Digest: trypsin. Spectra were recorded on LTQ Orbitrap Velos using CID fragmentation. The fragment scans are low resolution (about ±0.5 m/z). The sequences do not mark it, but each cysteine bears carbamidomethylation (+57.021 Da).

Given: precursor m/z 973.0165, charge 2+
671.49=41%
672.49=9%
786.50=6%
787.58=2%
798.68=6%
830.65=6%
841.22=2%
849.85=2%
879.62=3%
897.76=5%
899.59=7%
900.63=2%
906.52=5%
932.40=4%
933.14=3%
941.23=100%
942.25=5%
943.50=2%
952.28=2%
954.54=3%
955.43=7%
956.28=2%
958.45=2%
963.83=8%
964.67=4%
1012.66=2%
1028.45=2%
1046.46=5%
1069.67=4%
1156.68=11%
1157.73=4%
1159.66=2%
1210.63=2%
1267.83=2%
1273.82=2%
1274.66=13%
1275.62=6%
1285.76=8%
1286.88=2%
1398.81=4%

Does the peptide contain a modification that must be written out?
The answer is yes: oxidation on M4.

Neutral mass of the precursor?
1944.018 Da. Working: subtract the proton mass 1.00728 from the m/z, then multiply by 2.

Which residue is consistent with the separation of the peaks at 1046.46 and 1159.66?
Between the peaks lies a gap of 113.20, matching leucine or isoleucine (L/I), for which the residue mass is 113.08.

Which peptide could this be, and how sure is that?
WVNM(ox)IESGIIDPAKVTR
Confidence: 99%

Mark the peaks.
671.49: y6
786.50: y7 +D
899.59: y8 +I
1012.66: y9 +I
1069.67: y10 +G
1156.68: y11 +S
1285.76: y12 +E
1398.81: y13 +I
830.65: y15^2 +NM(ox)
1046.46: b9
1159.66: b10 +I
1274.66: b11 +D
1267.83: y12-H2O
963.83: precursor-H2O^2
672.49: y6 iso1
787.58: y7 iso1
900.63: y8 iso1
1157.73: y11 iso1
1275.62: b11 iso1
1286.88: y12 iso1

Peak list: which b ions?
b9, b10 and b11.